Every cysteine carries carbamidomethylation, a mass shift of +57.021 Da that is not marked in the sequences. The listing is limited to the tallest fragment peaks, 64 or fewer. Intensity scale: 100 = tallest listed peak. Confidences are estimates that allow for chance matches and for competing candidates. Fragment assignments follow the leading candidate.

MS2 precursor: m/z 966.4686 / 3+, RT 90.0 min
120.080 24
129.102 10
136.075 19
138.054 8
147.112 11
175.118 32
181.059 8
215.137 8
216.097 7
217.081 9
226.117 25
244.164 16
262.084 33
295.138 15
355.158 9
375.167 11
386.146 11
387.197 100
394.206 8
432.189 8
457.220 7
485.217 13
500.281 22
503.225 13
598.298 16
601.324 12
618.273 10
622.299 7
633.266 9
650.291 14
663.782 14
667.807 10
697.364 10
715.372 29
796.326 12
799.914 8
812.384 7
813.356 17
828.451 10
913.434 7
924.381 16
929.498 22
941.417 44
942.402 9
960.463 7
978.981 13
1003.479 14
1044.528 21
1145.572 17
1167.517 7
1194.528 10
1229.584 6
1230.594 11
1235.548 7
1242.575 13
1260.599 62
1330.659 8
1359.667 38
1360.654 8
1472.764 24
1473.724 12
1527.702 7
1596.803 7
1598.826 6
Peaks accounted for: {"175.118": "y1+", "387.197": "y3+", "500.281": "y4+", "601.324": "y5+", "715.372": "y6+", "828.451": "y7+", "929.498": "y8+", "1044.528": "y9+", "1145.572": "y10+", "1260.599": "y11+", "1359.667": "y12+", "1472.764": "y13+", "978.981": "y17++", "262.084": "b2+", "375.167": "b3+", "432.189": "b4+", "503.225": "b5+", "650.291": "b6+", "813.356": "b7+", "941.417": "b8+", "697.364": "y6-H2O+", "1242.575": "y11-H2O+", "485.217": "b5-H2O+", "633.266": "b6-NH3+", "796.326": "b7-NH3+", "924.381": "b8-NH3+", "622.299": "a6+", "960.463": "precursor-H2O+++", "215.137": "internal TL", "216.097": "internal NT", "217.081": "internal DT", "226.117": "internal QP", "386.146": "internal PQC", "598.298": "internal PQCVL", "120.080": "imm. F", "136.075": "imm. Y"}
First choice: NM(ox)IGAFYQPQCVLVDTDTLNTLPDR
Match confidence: 0.99
Competing matches: none close
Modified residues: oxidation on M2 | Formula: C125H197N33O42S2 | Explained intensity: 74% | Bond coverage: 19 of 24 | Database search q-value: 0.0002 | Protein's organism: Marchantia polymorpha | Order not shown by the fragments: N1-M2, P9-V12, P23-D24

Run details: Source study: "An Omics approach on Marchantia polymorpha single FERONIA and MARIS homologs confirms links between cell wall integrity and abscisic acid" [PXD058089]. In terms of species, the sample is from Marchantia polymorpha. Sample conditions: run type: fraction series; material: thallus with rhizoids; pooled conditions: Tak-1, Tak-2, Mpfer-1, Mpmri-1; extract: strong cation exchange fractionation; fraction: SCX fraction 6. Enzymatic digestion was performed using trypsin. Spectra from Q Exactive Plus, fragmentation method HCD.